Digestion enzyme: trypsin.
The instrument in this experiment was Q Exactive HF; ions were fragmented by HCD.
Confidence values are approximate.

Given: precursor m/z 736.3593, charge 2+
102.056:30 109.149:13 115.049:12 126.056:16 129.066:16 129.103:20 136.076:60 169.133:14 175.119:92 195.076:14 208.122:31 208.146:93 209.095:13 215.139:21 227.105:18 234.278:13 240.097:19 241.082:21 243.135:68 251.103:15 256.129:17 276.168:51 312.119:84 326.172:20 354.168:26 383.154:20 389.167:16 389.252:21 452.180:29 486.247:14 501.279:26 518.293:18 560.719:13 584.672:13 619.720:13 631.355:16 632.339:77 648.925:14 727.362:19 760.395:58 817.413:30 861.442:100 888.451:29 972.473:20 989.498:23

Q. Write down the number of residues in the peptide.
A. A total of 12 residues.

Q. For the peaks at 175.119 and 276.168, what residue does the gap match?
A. The difference is 101.049, which corresponds to threonine (T), residue mass 101.048.

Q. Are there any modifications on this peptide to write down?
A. Yes. Reportable: cyclisation to pyroglutamate on the N-terminus.

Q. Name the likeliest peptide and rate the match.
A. [Gln->pyro-Glu]-QELEQTQNELTR
Estimated probability: 99%

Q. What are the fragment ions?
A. 102.056 is imm. E; 175.119 is y1; 215.139 is internal LT; 241.082 is b2; 243.135 is internal EL; 276.168 is y2; 326.172 is a3; 354.168 is b3; 389.252 is y3; 486.247 is y8-H2O^2; 518.293 is y4; 632.339 is y5; 760.395 is y6; 861.442 is y7; 972.473 is y8-NH3; 989.498 is y8

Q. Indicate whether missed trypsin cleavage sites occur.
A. None.

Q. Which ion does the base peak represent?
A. The ion y7 gives the peak at m/z 861.442; it corresponds to the last 7 residues (TQNELTR), charge 1+.

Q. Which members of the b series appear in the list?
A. b2 and b3.